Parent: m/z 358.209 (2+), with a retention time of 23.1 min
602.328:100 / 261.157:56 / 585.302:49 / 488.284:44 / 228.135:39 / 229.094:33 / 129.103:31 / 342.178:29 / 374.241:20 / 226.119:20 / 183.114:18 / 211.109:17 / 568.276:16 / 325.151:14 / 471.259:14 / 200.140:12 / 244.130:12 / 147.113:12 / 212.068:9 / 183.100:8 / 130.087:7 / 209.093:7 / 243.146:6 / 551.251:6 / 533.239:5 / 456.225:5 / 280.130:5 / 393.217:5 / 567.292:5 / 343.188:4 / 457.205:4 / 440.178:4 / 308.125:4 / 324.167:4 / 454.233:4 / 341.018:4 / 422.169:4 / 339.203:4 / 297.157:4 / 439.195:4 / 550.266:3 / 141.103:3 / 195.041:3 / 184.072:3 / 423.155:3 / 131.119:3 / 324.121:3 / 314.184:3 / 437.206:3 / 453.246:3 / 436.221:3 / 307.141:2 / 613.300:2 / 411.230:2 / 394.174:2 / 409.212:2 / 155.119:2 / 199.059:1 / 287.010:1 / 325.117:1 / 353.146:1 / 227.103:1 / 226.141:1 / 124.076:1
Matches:
1) INNLNK (0.50)
2) LNNLNK (0.50)
Mass alone cannot separate the I and L versions.
Ion assignments for the first candidate: y(1)-H2O (129.103), y(1)-NH3 (130.087), y(1) (147.113), a(2) (200.140), b(2)-NH3 (211.109), b(2) (228.135), internal NN (229.094), y(2)-H2O (243.146), y(2)-NH3 (244.130), y(2) (261.157), a(3) (314.184), b(3)-H2O (324.167), b(3)-NH3 (325.151), b(3) (342.178), y(3) (374.241), internal NNLN (456.225), y(4)-NH3 (471.259), y(4) (488.284), y(5)-NH3 (585.302), y(5) (602.328)

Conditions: Source organism: Homo sapiens. Fragmented by HCD.